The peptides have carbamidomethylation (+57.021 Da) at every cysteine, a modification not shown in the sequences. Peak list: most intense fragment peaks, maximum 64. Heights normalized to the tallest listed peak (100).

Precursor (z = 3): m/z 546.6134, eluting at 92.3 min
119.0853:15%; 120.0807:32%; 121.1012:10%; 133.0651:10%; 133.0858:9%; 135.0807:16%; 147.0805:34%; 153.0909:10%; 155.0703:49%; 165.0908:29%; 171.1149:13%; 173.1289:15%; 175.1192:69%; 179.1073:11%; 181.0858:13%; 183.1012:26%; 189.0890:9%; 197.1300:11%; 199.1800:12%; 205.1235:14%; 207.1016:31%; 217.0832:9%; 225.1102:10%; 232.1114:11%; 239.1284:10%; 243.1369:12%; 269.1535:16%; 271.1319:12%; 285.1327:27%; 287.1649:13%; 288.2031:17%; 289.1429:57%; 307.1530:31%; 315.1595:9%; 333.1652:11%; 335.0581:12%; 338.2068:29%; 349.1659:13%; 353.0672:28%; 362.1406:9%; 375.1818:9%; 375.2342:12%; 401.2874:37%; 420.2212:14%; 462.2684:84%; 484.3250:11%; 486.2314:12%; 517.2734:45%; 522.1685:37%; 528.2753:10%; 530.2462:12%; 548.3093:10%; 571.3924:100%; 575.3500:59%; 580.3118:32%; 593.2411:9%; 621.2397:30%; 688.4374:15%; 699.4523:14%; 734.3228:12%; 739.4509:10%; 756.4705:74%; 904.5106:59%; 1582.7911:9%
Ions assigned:
175.1192,y(1)
232.1114,a(2)
362.1406,internal-VDM[+15.9949]
375.2342,y(3)
462.2684,y(4)
522.1685,b(4)
575.3500,y(5)
593.2411,a(5)
621.2397,b(5)
688.4374,y(6)
734.3228,b(6)
904.5106,y(8)
Likeliest peptide: CVDM[+15.9949]VISELISTVR, 0.99
Modified residues: oxidation on M4 | Chemical formula: C68H120N18O24S2 | Intensity explained: 27% | Stretches of unproven order: C1-M4, S7-E8, T12-V13

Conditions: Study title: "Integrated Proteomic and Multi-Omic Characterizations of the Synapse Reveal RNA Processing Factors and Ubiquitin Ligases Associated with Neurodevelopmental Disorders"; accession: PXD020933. The study's record names Homo sapiens and Mus musculus. Experimental condition: strain: hiPSC-derived induced neurons; material: induced neurons; time: 3 weeks; extract: postsynaptic density fraction. Proteolytic enzyme: trypsin. For these measurements the instrument was Q Exactive and fragmentation was done by HCD.